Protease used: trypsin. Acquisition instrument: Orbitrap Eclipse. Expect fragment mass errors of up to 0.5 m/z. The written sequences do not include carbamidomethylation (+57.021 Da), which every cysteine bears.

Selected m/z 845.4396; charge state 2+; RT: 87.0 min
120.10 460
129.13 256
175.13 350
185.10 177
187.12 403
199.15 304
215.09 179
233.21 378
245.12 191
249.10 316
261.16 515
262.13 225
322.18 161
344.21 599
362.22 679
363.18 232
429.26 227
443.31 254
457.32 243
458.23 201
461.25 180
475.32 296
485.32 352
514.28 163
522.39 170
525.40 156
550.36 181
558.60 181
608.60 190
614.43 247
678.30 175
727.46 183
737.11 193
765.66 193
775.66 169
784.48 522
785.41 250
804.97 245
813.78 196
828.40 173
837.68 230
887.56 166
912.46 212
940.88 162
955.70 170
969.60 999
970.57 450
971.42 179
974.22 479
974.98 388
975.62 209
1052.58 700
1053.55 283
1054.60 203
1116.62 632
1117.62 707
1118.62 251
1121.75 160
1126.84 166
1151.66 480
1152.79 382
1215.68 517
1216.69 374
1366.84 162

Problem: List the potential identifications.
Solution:
- LFTIVM[+15.9949]GQGLEYFR: very strong

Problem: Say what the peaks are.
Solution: 120.10 imm. F, 175.13 y1, 233.21 a2, 261.16 b2, 322.18 y2, 344.21 b3-18, 362.22 b3, 363.18 b3 M+1, 457.32 b4-18, 475.32 b4, 485.32 y3, 608.60 y10^2+, 614.43 y4, 727.46 y5, 784.48 y6, 785.41 y6 M+1, 912.46 y7, 969.60 y8, 970.57 y8 M+1, 1116.62 y9, 1215.68 y10, 1216.69 y10 M+1

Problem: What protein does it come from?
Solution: Micronemal protein 15 (MIC15, Q1PA41), residues 1827 to 1840.

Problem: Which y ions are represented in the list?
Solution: y1, y2, y3, y4, y5, y6, y7, y8, y9 and y10.

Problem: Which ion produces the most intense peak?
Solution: The peak at m/z 969.60 is y8: the last 8 residues (GQGLEYFR), charge 1+.